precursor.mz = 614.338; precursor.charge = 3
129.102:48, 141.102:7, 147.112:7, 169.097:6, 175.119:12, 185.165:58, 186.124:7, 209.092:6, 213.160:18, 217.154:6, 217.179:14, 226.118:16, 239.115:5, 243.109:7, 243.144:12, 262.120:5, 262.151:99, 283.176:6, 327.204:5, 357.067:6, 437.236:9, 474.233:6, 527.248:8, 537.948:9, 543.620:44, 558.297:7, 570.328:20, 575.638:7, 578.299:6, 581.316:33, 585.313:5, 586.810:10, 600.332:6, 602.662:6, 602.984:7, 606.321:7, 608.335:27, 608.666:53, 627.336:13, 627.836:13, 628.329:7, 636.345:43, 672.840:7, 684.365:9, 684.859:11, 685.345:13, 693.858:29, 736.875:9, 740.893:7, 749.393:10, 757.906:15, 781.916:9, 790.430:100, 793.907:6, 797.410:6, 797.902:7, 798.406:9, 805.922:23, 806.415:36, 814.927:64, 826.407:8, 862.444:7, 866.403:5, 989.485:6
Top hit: VINKDVGIERSRPDSR
Confidence in the match: very high
Other candidates: none
Mods: none; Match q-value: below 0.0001; From protein: Protein PRRC2C (Prrc2c, Q3TLH4); Location: 1114-1129; Observed mass: 1839.992 Da; Order taken from the database: I8-E9, R10-R12, P13-D14
Fragment assignments: 175.119 = y1+; 262.151 = y2+; 474.233 = y4+; 437.236 = y7++; 558.297 = y9++; 586.810 = y10++; 636.345 = y11++; 693.858 = y12++; 757.906 = y13++; 814.927 = y14++; 543.620 = y14+++; 581.316 = y15+++; 213.160 = b2+; 327.204 = b3+; 570.328 = b5+; 790.430 = b14++; 578.299 = y10-NH3++; 627.336 = y11-H2O++; 627.836 = y11-NH3++; 684.859 = y12-H2O++; 685.345 = y12-NH3++; 749.393 = y13-NH3++; 805.922 = y14-H2O++; 806.415 = y14-NH3++; 781.916 = b14-NH3++; 185.165 = a2+; 608.335 = p-H2O+++; 608.666 = p-NH3+++; 243.144 = NK internal

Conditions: The sample was obtained from Mus musculus. Digest: trypsin. Measured on Q Exactive HF-X (HCD).